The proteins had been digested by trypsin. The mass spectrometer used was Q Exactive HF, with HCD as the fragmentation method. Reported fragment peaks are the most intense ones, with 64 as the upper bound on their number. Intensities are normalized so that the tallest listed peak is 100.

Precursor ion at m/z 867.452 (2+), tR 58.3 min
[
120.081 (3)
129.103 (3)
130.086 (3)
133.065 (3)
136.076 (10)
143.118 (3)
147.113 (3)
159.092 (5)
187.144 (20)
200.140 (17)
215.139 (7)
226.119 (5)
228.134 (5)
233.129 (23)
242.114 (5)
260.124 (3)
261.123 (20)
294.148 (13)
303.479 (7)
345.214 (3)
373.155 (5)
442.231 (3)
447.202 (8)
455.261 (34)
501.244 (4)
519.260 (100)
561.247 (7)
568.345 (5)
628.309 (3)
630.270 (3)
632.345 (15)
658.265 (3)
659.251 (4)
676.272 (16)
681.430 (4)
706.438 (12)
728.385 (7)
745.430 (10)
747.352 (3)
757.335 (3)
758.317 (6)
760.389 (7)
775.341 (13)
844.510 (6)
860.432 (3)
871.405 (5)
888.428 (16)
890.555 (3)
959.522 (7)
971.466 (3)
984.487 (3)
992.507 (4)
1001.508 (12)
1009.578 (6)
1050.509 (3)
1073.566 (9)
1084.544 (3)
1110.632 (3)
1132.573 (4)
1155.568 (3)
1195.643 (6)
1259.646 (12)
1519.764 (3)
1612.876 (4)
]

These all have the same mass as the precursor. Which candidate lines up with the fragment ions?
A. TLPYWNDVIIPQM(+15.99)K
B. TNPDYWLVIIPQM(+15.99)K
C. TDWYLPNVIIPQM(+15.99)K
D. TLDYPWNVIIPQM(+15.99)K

Candidate A, TLPYWNDVIIPQM(+15.99)K. How many b and y ions match? 11 for A, 6 for B, 6 for C and 9 for D.

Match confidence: secure
Interpreted peaks: 129.103 (y1-H2O), 130.086 (y1-NH3), 136.076 (Y immonium), 147.113 (y1), 159.092 (W immonium), 187.144 (a2), 215.139 (b2), 226.119 (internal-PQ), 233.129 (internal-PY-CO), 261.123 (internal-PY), 294.148 (y2), 373.155 (internal-PQM(+15.99)), 442.231 (internal-NDVI), 447.202 (internal-PYW), 455.261 (y4-CH4SO), 519.260 (y4), 561.247 (internal-PYWN), 568.345 (y5-CH4SO), 632.345 (y5), 676.272 (internal-PYWND), 681.430 (y6-CH4SO), 728.385 (y12-CH4SO^2), 745.430 (y6), 760.389 (y12^2), 775.341 (internal-PYWNDV), 959.522 (y8), 971.466 (b8-H2O), 1073.566 (y9), 1084.544 (b9-H2O), 1195.643 (y10-CH4SO), 1259.646 (y10), 1519.764 (y12)